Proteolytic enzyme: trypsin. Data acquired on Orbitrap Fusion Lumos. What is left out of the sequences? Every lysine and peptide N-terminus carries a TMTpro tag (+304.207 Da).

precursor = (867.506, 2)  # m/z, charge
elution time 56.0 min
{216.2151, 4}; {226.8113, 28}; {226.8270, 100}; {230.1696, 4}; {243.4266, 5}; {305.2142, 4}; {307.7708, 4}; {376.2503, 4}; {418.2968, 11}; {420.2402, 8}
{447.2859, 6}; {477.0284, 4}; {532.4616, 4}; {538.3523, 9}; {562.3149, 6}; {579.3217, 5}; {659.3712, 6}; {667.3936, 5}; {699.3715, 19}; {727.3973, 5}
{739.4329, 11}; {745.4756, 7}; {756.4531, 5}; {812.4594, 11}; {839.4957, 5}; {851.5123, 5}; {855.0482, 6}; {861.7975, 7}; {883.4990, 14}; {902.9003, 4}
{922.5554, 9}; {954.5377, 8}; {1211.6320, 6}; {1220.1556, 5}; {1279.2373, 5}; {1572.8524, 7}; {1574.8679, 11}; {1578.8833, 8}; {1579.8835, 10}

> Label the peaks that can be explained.
538.3523 is y2 +SK | 667.3936 is y3 +E | 851.5123 is y5 +AL | 922.5554 is y6 +A | 420.2402 is b1 +D | 562.3149 is b3 +AA | 699.3715 is b4 +H | 812.4594 is b5 +L | 883.4990 is b6 +A | 954.5377 is b7 +A | 305.2142 is tag ion

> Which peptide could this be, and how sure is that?
* DAAHLAALESK (prob. 0.99)

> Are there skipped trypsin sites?
No.

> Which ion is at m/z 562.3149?
The annotation at m/z 562.3149 is b3, which stands for the first 3 residues (DAA), charge 1+.